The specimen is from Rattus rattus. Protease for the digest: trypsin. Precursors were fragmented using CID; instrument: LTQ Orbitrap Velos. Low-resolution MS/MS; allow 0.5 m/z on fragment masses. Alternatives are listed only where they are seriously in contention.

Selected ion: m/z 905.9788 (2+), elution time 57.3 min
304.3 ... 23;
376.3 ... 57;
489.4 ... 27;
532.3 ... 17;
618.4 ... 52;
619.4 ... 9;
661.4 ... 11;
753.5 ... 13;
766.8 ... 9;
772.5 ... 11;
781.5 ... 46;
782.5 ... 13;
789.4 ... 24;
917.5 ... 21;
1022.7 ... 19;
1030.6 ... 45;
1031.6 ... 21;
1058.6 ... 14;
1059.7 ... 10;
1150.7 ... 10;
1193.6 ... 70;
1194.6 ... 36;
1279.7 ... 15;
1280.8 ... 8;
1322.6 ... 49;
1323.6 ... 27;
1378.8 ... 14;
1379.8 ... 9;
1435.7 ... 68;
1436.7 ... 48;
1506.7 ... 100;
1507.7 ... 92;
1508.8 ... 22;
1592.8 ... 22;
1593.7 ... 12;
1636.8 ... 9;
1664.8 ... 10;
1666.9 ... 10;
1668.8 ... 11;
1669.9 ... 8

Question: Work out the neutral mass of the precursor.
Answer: Taking the proton mass 1.00728 off the m/z and then multiplying by 2 gives 1809.943 Da.

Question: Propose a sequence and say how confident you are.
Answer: [iTRAQ8plex]-ALEYLQQEVEER (confidence 0.99)

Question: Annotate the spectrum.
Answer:
ion	m/z
y2	304.3
b1	376.3
b2	489.4
y4	532.3
b3	618.4
b3 isotope	619.4
y5	661.4
a4	753.5
y6-NH3	772.5
b4	781.5
b4 isotope	782.5
y6	789.4
y7	917.5
b6	1022.7
y8	1030.6
y8 isotope	1031.6
b7	1150.7
y9	1193.6
y9 isotope	1194.6
b8	1279.7
b8 isotope	1280.8
y10	1322.6
y10 isotope	1323.6
b9	1378.8
b9 isotope	1379.8
y11	1435.7
y11 isotope	1436.7
b11	1636.8

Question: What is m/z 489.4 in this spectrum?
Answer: The peak at m/z 489.4 comes from b2, that is, the first 2 residues (AL), charge 1+.

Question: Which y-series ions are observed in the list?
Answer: y2, y4, y5, y6, y7, y8, y9, y10 and y11.

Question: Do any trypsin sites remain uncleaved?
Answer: No site was missed.